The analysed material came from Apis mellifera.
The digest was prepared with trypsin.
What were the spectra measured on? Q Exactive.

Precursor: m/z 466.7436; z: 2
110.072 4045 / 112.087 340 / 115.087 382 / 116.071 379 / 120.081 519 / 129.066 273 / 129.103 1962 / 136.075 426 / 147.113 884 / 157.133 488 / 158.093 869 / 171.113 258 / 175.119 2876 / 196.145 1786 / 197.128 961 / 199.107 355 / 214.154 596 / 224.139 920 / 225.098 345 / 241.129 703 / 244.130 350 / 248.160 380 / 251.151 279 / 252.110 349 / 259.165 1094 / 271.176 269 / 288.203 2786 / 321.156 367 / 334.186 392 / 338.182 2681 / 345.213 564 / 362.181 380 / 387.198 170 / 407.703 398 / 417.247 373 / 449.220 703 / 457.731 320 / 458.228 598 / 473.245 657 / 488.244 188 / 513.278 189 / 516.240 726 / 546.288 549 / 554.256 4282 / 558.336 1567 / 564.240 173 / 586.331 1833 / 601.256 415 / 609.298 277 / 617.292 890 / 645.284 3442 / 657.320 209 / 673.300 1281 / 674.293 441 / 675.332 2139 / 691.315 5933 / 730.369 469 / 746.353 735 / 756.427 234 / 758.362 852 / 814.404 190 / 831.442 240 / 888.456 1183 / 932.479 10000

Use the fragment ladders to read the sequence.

Precursor: m/z 466.7436; charge: 2+; neutral mass: 931.473 Da.

y-ion series, C-terminus onward, starting at 19.018 (water plus a proton):
y1 175.119: +156.101 = R
y2 288.203: +113.084 = L/I
y3 417.247: +129.044 = E
y4 546.288: +129.041 = E
y5 675.332: +129.044 = E
MH+ exceeds the last y ion by 257.15, corresponding to tentatively E + K, or R + T, order unknown

b ladder (N-terminus first), start = proton (1.007):
b? 387.198: +386.191 = a stretch that the mass alone does not identify
b? 516.240: +129.042 = E
b? 645.284: +129.044 = E
b? 758.362: +113.078 = L/I
Difference between MH+ less water and the last b ion: 156.11 = R

Result: (257.15 Da)EEELR, incomplete where a mass is shown. I and L are not distinguished.

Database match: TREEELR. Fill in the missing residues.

257.15: TR, 257.149 by calculation
Total: 931.472 Da calculated, 931.473 Da from the precursor.

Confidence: strong
Peaks accounted for: 932.479 is precursor | 645.284 is b5 | 175.119 is y1 | 288.203 is y2 | 675.332 is y5 | 617.292 is a5 | 158.093 is y1-NH3 | 758.362 is b6 | 516.240 is b4 | 241.129 is b2-NH3 | 458.228 is precursor-NH3 2+ | 546.288 is y4 | 730.369 is a6 | 407.703 is y6-NH3 2+ | 417.247 is y3 | 112.087 is R-NH3 immonium | 271.176 is y2-NH3 | 657.320 is y5-H2O | 814.404 is y6-NH3 | 488.244 is a4 | 387.198 is b3